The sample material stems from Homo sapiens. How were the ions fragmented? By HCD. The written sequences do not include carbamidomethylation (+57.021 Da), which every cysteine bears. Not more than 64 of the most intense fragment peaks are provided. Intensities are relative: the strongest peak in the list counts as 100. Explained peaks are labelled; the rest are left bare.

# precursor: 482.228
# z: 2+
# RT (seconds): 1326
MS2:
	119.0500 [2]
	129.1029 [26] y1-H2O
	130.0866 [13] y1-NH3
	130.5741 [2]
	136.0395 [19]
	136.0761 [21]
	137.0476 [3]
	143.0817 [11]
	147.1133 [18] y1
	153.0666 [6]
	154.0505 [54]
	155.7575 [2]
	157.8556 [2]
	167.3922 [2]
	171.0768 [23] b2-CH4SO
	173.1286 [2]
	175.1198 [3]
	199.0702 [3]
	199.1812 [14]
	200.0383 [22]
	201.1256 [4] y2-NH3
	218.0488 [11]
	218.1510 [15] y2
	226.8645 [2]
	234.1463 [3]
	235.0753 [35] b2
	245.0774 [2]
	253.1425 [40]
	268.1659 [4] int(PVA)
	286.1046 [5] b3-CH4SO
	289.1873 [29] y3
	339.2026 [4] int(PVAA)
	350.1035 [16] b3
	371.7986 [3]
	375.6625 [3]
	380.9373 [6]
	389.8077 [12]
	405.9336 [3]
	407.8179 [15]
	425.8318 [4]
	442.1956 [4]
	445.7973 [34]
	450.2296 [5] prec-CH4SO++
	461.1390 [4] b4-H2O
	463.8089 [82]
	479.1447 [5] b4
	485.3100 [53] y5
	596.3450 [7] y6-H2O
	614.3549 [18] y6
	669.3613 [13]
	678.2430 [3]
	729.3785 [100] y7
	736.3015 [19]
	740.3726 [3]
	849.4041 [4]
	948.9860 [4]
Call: SM[+15.9949]DEPVAAK
Match confidence: very high
Other possibilities: none found
Modifications: oxidation on M2
Chemical formula: C39H66N10O16S
Theoretical neutral mass: 962.4379 Da
Matched intensity: 47%
Bond coverage: 6 of 8
Taxon: Homo sapiens
Order taken from the database: S1-M2, P5-V6